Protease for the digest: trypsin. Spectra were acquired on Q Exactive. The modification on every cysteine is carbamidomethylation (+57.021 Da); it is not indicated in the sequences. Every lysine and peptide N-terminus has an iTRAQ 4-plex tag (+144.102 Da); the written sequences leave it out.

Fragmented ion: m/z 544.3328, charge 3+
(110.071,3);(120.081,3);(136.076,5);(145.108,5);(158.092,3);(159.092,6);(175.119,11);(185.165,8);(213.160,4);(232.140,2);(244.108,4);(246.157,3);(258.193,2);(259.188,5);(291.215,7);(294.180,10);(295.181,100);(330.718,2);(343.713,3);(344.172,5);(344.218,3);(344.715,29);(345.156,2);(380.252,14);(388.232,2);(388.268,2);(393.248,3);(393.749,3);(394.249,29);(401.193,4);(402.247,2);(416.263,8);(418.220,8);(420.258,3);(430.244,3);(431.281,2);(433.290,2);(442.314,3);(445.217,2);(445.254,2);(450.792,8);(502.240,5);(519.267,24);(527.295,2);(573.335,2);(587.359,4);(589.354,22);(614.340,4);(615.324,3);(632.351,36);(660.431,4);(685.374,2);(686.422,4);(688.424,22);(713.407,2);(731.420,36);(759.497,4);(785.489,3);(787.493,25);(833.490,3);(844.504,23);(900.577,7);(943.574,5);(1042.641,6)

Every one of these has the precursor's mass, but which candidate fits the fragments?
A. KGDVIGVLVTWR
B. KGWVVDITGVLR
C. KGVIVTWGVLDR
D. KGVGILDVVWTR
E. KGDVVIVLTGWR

E

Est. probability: 99%
Fragment matches: 175.119 y1 | 418.220 y3 | 519.267 y4 | 632.351 y5 | 731.420 y6 | 844.504 y7 | 943.574 y8 | 1042.641 y9 | 589.354 b3 | 295.181 b3^2 | 688.424 b4 | 344.715 b4^2 | 787.493 b5 | 394.249 b5^2 | 900.577 b6 | 450.792 b6^2 | 158.092 y1-NH3 | 344.172 y2-NH3 | 401.193 y3-NH3 | 502.240 y4-NH3 | 614.340 y5-H2O | 615.324 y5-NH3 | 713.407 y6-H2O | 660.431 a4 | 759.497 a5 | 185.165 internal-VI-CO | 213.160 internal-VI | 244.108 internal-GW | 345.156 internal-TGW | 159.092 Imm-W | 145.108 whole tag